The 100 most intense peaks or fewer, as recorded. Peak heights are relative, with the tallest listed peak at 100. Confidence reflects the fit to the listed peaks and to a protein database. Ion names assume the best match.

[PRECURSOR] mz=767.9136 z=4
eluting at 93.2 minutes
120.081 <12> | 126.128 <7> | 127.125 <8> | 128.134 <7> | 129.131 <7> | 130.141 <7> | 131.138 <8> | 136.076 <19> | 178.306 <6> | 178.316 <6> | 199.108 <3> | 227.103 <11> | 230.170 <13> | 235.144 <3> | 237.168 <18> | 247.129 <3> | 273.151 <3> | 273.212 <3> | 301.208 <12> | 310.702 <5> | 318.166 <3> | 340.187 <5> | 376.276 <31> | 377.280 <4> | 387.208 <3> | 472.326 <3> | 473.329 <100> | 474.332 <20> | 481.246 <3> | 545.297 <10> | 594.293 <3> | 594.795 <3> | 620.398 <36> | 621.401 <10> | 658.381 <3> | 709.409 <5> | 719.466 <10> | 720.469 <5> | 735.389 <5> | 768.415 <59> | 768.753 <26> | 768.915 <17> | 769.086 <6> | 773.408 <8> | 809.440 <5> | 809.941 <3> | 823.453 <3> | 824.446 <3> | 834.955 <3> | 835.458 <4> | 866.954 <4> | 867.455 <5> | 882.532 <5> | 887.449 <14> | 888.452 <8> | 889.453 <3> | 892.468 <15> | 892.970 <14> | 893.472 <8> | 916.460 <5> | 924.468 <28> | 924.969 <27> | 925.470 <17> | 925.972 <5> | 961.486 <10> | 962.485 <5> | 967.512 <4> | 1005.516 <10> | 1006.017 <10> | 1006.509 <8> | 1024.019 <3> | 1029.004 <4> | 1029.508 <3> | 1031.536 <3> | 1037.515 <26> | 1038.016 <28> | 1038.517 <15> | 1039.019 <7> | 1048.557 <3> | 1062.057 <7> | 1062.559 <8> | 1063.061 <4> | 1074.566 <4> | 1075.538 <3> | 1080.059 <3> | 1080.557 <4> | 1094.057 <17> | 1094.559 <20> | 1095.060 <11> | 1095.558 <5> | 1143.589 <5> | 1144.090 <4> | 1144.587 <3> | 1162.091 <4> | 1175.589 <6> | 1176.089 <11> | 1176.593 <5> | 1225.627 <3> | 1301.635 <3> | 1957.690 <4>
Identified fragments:
376.276 y1+ +K[TMT6plex]
473.329 y2+ +P
237.168 y2++
620.398 y3+ +F
310.702 y3++
719.466 y4+ +V
882.532 y5+ +Y
301.208 b1+ +[TMT6plex]-A
545.297 b3+ +PM[Oxidation]
658.381 b4+ +I
773.408 b5+ +D
887.449 b6+ +N
809.440 b10++
866.954 b11++ +D
924.468 b12++ +D
1037.515 b14++ +PE
1094.057 b15++ +L
1175.589 b16++ +Y
709.409 b5-CH4SO+
823.453 b6-CH4SO+
1029.004 b14-NH3++
273.212 a1+
199.108 int. PE-CO
227.103 int. PE
340.187 int. PEL
735.389 int. FK[TMT6plex]DD
961.486 int. PEFK[TMT6plex]DD
120.081 immonium F
136.076 immonium Y
230.170 tag ion
126.128 tag reporter
127.125 tag reporter
128.134 tag reporter
129.131 tag reporter
130.141 tag reporter
131.138 tag reporter
377.280 y1+ iso1
474.332 y2+ iso1
621.401 y3+ iso1
720.469 y4+ iso1
809.941 b10++ iso1
867.455 b11++ iso1
888.452 b6+ iso1
889.453 b6+ iso2
924.969 b12++ iso1
925.470 b12++ iso2
925.972 b12++ iso3
962.485 int. PEFK[TMT6plex]DD iso1
1029.508 b14-NH3++ iso1
1038.016 b14++ iso1
1038.517 b14++ iso2
1039.019 b14++ iso3
1094.559 b15++ iso1
1095.060 b15++ iso2
1095.558 b15++ iso3
1176.089 b16++ iso1
1176.593 b16++ iso2
Leading candidate: [TMT6plex]-APM[Oxidation]IDNPEFK[TMT6plex]DDPELYVFPK[TMT6plex]
Match confidence: 99%
Calculated mass: 3067.6185 Da
Mass error: +2.2 ppm
Cleavages seen: 14 of 19
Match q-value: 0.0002
Precursor neutral mass: 3067.625 Da

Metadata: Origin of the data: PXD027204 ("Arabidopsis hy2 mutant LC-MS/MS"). Derived from Arabidopsis thaliana. The protease used was trypsin. The measurements used Orbitrap Fusion Lumos as the mass spectrometer and HCD for fragmentation.